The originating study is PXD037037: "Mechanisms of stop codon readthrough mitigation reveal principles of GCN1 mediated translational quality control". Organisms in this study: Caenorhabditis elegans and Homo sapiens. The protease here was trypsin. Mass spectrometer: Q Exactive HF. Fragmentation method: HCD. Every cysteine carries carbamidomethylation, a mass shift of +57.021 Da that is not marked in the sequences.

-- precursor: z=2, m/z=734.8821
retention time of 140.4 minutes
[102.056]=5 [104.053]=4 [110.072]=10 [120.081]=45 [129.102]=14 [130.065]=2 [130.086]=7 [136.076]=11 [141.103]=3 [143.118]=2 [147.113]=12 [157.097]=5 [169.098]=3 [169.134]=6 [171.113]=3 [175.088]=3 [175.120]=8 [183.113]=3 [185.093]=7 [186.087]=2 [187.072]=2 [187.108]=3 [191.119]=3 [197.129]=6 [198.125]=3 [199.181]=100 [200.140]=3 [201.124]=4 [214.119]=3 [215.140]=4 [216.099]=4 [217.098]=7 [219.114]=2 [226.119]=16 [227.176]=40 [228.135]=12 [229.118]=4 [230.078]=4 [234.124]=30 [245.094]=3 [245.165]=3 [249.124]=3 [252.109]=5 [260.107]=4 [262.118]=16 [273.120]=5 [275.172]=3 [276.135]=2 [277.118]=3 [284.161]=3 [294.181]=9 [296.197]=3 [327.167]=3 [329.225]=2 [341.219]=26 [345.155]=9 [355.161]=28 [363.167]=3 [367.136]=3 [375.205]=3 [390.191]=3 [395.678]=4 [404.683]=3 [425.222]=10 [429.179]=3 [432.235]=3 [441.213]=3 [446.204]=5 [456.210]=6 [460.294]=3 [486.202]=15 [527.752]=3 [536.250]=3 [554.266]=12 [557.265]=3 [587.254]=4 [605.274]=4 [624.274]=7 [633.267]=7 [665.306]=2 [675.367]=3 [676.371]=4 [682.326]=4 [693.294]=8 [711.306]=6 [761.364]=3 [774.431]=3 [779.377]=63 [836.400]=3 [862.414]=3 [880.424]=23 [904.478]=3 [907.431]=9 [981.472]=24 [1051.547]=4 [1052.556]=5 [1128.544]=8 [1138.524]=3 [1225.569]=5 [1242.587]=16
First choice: LINFTTPQEMFK
How sure: almost certain, 99%
Formula: C68H105N15O19S
Theoretical neutral mass: 1467.7432 Da
Intensity explained: 70%
Bond coverage: 10 of 11
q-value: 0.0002
Source protein: Multidrug resistance-associated protein 5 (mrp-5, G5EE72)
Location: 1329-1340
Species: Caenorhabditis elegans
Observed mass: 1467.750 Da
Stretches of unproven order: none
Fragment assignments: 147.113 = y1, 294.181 = y2, 425.222 = y3, 554.266 = y4, 682.326 = y5, 779.377 = y6, 390.191 = y6^2+, 880.424 = y7, 981.472 = y8, 1128.544 = y9, 1242.587 = y10, 227.176 = b2, 341.219 = b3, 129.102 = y1-H2O, 130.086 = y1-NH3, 536.250 = y4-H2O, 761.364 = y6-H2O, 862.414 = y7-H2O, 199.181 = a2, 198.125 = int. PQ-CO, 200.140 = int. IN-CO, 226.119 = int. PQ, 228.135 = int. IN, 234.124 = int. NF-CO, 249.124 = int. FT, 262.118 = int. NF, 327.167 = int. TPQ, 345.155 = int. NFT-H2O, 355.161 = int. PQE, 363.167 = int. NFT, 375.205 = int. INF, 456.210 = int. TPQE, 486.202 = int. PQEM, 633.267 = int. PQEMF, 102.056 = Imm-E, 104.053 = Imm-M, 120.081 = Imm-F